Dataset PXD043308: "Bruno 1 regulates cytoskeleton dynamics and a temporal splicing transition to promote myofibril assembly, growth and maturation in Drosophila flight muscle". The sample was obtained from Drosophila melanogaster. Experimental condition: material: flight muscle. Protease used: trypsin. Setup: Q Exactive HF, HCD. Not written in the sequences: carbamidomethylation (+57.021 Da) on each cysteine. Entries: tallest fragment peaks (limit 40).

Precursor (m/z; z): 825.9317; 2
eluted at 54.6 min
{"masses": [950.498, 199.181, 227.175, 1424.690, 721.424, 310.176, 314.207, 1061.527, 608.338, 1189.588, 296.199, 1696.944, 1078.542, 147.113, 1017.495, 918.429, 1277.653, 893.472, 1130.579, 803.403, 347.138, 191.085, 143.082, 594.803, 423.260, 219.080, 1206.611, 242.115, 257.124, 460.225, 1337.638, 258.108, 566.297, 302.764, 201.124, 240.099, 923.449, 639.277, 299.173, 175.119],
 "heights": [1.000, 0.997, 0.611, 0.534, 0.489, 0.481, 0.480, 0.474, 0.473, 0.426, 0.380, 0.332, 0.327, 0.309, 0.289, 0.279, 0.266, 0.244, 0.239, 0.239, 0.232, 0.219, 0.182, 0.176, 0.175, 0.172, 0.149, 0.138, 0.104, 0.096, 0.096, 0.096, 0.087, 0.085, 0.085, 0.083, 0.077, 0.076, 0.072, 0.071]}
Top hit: IISMQQGGDLGQIYK
Est. probability: 0.99
Formula: C72H119N19O23S | Precursor error: +2.5 ppm | Bond coverage: 11 of 14 | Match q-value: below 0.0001 | From protein: Arginine kinase 1 (Argk1, P48610) | Taxon: Drosophila melanogaster | Precursor neutral mass: 1649.849 Da | Order not shown by the fragments: G8-D9, G11-Q12
Assigned peaks: 147.113 is y1 | 191.085 is int SM-CO | 199.181 is a2 | 201.124 is int IS | 219.080 is int SM | 227.175 is b2 | 257.124 is int QQ | 296.199 is b3-H2O | 299.173 is int LGQ | 310.176 is y2 | 314.207 is b3 | 347.138 is int SMQ | 423.260 is y3 | 460.225 is int ISMQ | 594.803 is y11-H2O++ | 608.338 is y5 | 721.424 is y6 | 893.472 is y8 | 950.498 is y9 | 1061.527 is y10-NH3 | 1078.542 is y10 | 1189.588 is y11-NH3 | 1206.611 is y11 | 1337.638 is y12 | 1424.690 is y13